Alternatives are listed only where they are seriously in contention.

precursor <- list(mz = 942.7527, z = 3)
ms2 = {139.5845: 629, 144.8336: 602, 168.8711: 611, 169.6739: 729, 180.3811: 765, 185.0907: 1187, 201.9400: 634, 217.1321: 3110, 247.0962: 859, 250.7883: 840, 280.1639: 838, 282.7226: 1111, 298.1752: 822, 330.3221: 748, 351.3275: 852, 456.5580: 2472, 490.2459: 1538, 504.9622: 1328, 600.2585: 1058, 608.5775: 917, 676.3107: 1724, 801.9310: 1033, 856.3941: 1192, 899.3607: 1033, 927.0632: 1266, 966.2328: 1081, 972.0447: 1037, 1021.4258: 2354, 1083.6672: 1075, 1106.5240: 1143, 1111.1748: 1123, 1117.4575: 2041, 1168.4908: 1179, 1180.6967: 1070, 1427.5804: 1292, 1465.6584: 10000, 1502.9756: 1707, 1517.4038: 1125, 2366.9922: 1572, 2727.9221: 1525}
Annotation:
490.2459: y4
676.3107: y6
1021.4258: y9
1168.4908: y10
1465.6584: y13
600.2585: b5
1117.4575: b10
899.3607: b8-H2O
280.1639: int PSL-H2O
298.1752: int PSL
Call: QDQEVSTEEAPFPSLFSEEGEDLDK
Reliability: fairly high
Chemical formula: C121H180N28O50 | Theoretical neutral mass: 2825.2403 Da | Error: -1.4 ppm | Intensity explained: 39% | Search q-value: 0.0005 | Protein's organism: Arabidopsis thaliana | Measured neutral mass: 2825.236 Da | Order taken from the database: Q1-V5, S6-A10, P11-F12, P13-L15, S17-E19, G20-E21, D22-K25

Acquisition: The biological material was derived from Arabidopsis thaliana. Recorded for this sample: strain: Col-0; extract: anti-YFP co-immunoprecipitate. The digestion used trypsin. MS used: Q Exactive. Peaks come from MaxQuant's processed lists, in which most multiply charged fragments are given as 1+.